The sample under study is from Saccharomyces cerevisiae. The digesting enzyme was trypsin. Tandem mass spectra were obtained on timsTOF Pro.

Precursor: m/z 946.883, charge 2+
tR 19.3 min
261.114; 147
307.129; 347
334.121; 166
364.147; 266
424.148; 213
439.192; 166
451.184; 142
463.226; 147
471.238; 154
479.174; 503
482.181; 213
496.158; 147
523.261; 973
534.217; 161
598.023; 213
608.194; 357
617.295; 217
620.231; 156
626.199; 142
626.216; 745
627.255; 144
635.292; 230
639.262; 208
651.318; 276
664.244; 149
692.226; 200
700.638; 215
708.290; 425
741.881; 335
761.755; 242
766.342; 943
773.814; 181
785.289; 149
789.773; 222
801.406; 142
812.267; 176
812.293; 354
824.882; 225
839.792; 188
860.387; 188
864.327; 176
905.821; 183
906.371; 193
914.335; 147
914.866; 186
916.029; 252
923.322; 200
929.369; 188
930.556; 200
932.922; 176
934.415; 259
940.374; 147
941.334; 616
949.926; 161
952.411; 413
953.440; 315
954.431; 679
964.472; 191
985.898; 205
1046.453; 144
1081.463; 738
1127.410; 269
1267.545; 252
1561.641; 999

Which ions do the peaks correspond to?
523.261 y4, 651.318 y5, 766.342 y6, 952.411 y7, 1081.463 y8, 1267.545 y9, 1561.641 y11, 479.174 b4, 626.216 b5, 812.293 b6, 941.334 b7, 1127.410 b8, 934.415 y7-H2O, 608.194 b5-H2O, 923.322 b7-H2O, 451.184 a4, 334.121 internal-M[Oxidation]W, 364.147 internal-SEF

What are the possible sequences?
- DSEFM[Oxidation]WEWDQGYQR | 99%